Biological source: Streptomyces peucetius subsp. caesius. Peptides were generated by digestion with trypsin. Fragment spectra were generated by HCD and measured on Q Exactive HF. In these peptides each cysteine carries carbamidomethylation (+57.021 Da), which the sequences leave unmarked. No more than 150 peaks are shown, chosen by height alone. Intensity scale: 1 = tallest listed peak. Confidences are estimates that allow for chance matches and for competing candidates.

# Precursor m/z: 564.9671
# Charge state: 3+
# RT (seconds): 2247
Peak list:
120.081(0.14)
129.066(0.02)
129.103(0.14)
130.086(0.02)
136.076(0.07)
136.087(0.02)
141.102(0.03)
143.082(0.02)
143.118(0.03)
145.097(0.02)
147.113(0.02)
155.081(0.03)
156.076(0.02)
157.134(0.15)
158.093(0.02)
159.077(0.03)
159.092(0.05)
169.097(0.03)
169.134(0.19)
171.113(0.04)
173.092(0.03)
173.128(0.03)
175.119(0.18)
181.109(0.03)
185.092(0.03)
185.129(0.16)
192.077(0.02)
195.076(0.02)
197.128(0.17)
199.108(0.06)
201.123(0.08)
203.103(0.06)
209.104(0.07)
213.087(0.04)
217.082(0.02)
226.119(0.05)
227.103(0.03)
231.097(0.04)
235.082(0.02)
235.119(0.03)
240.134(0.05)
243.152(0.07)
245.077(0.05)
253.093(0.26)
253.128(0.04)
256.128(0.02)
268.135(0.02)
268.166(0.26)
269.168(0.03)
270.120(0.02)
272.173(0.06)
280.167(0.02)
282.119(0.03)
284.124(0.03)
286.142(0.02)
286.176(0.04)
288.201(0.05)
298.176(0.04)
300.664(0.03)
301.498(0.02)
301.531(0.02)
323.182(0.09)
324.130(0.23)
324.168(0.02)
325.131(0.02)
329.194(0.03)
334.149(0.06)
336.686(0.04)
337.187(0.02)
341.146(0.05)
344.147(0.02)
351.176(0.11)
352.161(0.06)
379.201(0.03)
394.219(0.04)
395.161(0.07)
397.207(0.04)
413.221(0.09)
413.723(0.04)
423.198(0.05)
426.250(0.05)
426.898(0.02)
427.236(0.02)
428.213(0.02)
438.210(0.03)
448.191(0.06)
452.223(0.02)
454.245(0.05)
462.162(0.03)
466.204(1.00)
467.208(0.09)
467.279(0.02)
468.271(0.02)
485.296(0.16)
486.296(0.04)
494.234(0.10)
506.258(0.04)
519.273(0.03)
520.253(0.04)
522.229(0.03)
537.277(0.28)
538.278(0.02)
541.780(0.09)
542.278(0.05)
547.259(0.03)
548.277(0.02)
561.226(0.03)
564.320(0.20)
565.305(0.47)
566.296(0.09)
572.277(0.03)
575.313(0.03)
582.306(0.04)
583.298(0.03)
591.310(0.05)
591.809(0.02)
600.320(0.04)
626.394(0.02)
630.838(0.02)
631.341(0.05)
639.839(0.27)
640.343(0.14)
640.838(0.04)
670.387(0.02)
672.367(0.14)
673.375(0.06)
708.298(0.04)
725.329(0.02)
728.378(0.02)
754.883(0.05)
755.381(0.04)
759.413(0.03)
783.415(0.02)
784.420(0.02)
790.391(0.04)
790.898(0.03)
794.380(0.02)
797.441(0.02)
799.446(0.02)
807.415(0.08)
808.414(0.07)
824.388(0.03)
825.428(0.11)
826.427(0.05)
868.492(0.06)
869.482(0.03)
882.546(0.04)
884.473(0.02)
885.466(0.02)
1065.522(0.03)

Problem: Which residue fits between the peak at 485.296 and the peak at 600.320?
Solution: The step is 115.024; asparagine (N) with deamidation has residue mass 115.027 and matches it.

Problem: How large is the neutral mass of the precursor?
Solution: 1691.879 Da. Working: subtract the proton mass 1.00728 from the m/z, then multiply by 3.

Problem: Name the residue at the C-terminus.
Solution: That is arginine (R).

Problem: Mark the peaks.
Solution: a2+ (157.134); y1-NH3+ (158.093); immonium W (159.092); y1+ (175.119); b2+ (185.129); y4++ (243.152); b3-H2O+ (268.166); b3-H2O+ 13C (269.168); y2+ (272.173); b3+ (286.176); y5++ (300.664); int PQN(deam) (341.146); b4-H2O+ (397.207); y7++ (413.221); y7++ 13C (413.723); int PVAW (454.245); y4-NH3+ (468.271); y4+ (485.296); y4+ 13C (486.296); y8++ (506.258); y9++ (541.780); y9++ 13C (542.278); y5-NH3+ (583.298); y10++ (591.310); y10++ 13C (591.809); y5+ (600.320); y11++ (639.839); y11++ 13C (640.343); y6+ (728.378); y13++ (754.883); y13++ 13C (755.381); y14++ (790.391); y14++ 13C (790.898); y7+ (825.428); y7+ 13C (826.427); y9-NH3+ (1065.522)

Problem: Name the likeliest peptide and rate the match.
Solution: LATEPVAWPQN(deam)GRPR
Estimated probability: 0.99
Lower-ranked matches: none close

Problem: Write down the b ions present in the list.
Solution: b2 and b3.